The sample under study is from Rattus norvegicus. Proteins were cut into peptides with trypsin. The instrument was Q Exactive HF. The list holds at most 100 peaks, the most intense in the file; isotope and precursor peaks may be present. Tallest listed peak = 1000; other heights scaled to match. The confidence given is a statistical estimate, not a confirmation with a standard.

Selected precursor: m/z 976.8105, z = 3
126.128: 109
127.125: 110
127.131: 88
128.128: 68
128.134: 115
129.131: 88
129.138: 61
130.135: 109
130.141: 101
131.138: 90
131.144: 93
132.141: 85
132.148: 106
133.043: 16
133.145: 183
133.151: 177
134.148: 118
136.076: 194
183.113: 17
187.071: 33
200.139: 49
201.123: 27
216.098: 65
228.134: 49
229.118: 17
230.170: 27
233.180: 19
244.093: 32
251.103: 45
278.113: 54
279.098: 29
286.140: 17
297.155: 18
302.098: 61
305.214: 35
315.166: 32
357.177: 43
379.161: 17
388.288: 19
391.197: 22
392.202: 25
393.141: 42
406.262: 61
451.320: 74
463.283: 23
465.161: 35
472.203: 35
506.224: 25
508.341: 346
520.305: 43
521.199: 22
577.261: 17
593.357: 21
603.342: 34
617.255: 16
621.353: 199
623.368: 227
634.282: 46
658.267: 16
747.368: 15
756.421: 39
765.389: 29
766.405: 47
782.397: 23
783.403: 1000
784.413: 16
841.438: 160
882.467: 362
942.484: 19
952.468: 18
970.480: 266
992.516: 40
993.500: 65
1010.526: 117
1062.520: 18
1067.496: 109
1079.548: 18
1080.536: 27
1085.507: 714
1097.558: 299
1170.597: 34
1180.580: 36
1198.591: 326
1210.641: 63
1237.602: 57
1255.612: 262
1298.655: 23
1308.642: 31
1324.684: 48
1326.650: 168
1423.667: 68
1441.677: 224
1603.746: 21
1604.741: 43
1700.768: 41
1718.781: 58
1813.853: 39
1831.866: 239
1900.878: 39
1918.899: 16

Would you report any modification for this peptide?
Modified: yes (a TMTpro tag on the N-terminus, carbamidomethylation on C19 and a TMTpro tag on K22).

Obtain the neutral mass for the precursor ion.
The m/z less the proton mass (1.00728), all multiplied by 3, is 2927.410 Da.

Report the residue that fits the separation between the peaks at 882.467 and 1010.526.
The separation is 128.059, consistent with glutamine (Q) at residue mass 128.059.

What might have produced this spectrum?
#1 [+304.2071]-TGGTYGEDLGADYNLSQVC[+57.0215]DGK[+304.2071] 0.99

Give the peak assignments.
126.13 (reporter); 127.13 (reporter); 127.13 (reporter); 128.13 (reporter); 128.13 (reporter); 129.13 (reporter); 129.14 (reporter); 130.14 (reporter); 130.14 (reporter); 131.14 (reporter); 131.14 (reporter); 132.14 (reporter); 132.15 (reporter); 133.04 (imm C(cam)); 133.15 (reporter); 133.15 (reporter); 134.15 (reporter); 136.08 (imm Y); 183.11 (int. LS-H2O); 187.07 (int. GE); 200.14 (int. NL-CO); 201.12 (int. LS); 216.10 (int. SQ); 228.13 (int. NL); 229.12 (int. DL); 244.09 (int. GAD); 251.10 (int. DY-CO); 278.11 (int. YN); 279.10 (int. DY); 286.14 (int. DLG); 297.16 (int. NLS-H2O); 302.10 (int. GED); 305.21 (cleaved tag); 315.17 (int. NLS); 357.18 (int. DLGA); 379.16 (int. GGTY); 391.20 (int. YNL); 392.20 (y4(2+)); 393.14 (int. DYN); 406.26 (b1); 451.32 (y1); 463.28 (b2); 465.16 (int. YGED); 506.22 (int. DYNL); 508.34 (y2); 520.31 (b3); 593.36 (a4); 603.34 (b4-H2O); 621.35 (b4); 623.37 (y3); 765.39 (y4-H2O); 766.41 (b5-H2O); 783.40 (y4); 784.41 (y4 isotope); 841.44 (b6); 882.47 (y5); 942.48 (a7); 952.47 (b7-H2O); 970.48 (b7); 992.52 (y6-H2O); 993.50 (y6-NH3); 1010.53 (y6); 1067.50 (b8-H2O); 1079.55 (y7-H2O); 1080.54 (y7-NH3); 1085.51 (b8); 1097.56 (y7); 1170.60 (a9); 1180.58 (b9-H2O); 1198.59 (b9); 1210.64 (y8); 1237.60 (b10-H2O); 1255.61 (b10); 1298.66 (a11); 1308.64 (b11-H2O); 1324.68 (y9); 1326.65 (b11); 1423.67 (b12-H2O); 1441.68 (b12); 1604.74 (b13); 1700.77 (b14-H2O); 1718.78 (b14); 1813.85 (b15-H2O); 1831.87 (b15); 1900.88 (b16-H2O); 1918.90 (b16)

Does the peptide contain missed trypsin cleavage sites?
The peptide contains none.